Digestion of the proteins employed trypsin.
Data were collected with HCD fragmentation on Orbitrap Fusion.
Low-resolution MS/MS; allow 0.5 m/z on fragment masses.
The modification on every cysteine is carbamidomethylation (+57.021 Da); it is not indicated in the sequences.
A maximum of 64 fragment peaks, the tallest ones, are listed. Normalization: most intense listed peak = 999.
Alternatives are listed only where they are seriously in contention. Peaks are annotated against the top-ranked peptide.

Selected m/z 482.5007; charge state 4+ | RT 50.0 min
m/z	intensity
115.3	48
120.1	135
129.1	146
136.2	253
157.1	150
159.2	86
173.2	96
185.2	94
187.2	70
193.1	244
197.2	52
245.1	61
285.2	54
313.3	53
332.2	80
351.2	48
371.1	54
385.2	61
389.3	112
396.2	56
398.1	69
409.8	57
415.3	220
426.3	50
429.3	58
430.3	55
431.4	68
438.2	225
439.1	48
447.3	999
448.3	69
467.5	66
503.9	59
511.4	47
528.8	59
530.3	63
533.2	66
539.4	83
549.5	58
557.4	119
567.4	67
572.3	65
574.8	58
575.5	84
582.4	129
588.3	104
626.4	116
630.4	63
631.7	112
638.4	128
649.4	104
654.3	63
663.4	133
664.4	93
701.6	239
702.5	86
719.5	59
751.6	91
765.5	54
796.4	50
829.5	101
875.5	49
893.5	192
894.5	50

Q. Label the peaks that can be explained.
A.
120.1  Imm-F
129.1  y1-H2O
136.2  Imm-Y
193.1  y3²⁺
385.2  y3
389.3  b3
447.3  y7²⁺
528.8  y8²⁺
530.3  y4-H2O
557.4  y9²⁺ or b11-H2O²⁺
630.4  b6
649.4  y5 or y11²⁺
701.6  b7
702.5  b7 isotope
796.4  y6
875.5  y7-H2O
893.5  y7
894.5  y7 isotope

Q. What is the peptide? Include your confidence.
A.
- FKIPSGAIGYPM(ox)TYTHK (confidence 99%)

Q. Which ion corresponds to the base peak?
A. That peak, m/z 447.3, is y7²⁺: the last 7 residues (PMTYTHK), charge 2+.